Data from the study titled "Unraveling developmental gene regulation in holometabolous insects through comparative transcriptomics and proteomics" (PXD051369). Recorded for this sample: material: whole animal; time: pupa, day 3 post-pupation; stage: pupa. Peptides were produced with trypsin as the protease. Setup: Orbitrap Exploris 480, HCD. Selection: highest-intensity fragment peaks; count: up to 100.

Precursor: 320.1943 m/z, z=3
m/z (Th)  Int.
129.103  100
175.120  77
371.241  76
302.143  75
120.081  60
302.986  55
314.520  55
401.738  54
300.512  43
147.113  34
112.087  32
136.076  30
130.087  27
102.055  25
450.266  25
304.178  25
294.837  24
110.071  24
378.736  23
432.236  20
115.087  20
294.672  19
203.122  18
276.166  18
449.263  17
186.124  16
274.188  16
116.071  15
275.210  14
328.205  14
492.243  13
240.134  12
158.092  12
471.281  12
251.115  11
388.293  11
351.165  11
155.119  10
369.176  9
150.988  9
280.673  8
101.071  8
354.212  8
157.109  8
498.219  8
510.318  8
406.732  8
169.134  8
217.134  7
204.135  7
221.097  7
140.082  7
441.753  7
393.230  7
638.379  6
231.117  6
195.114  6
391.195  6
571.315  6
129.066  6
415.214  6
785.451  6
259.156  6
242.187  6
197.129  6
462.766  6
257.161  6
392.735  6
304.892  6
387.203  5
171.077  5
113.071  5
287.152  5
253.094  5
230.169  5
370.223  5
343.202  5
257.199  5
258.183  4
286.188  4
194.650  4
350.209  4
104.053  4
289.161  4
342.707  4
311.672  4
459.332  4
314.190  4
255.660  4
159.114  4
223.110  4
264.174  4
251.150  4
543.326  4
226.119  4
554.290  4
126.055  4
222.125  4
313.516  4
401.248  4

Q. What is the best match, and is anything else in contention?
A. {"RFQRPVR": "99%"}

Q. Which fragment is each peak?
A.
175.120 → y1 +R
274.188 → y2 +V
371.241 → y3 +P
186.124 → y3(2+)
264.174 → y4(2+) +R
328.205 → y5(2+) +Q
401.738 → y6(2+) +F
304.178 → b2 +RF
432.236 → b3 +Q
294.672 → b4(2+) +R
343.202 → b5(2+) +P
392.735 → b6(2+) +V
157.109 → y1-H2O
158.092 → y1-NH3
257.161 → y2-NH3
354.212 → y3-NH3
510.318 → y4-NH3
255.660 → y4-NH3(2+)
638.379 → y5-NH3
785.451 → y6-NH3
393.230 → y6-NH3(2+)
287.152 → b2-NH3
415.214 → b3-NH3
571.315 → b4-NH3
314.190 → parent-H2O(3+)
314.520 → parent-NH3(3+)
101.071 → Q immonium
112.087 → R-NH3 immonium
120.081 → F immonium

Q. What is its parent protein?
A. Carboxylesterase (732947, Q1HQ05), residues 75 to 81.

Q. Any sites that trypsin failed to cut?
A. 1 skipped, after R1.

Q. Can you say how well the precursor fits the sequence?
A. That is an error of -1.0 ppm, since the calculated m/z is 320.1946.

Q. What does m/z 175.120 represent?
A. At m/z 175.120 the ion is y1, which denotes the last residue (R), charge 1+.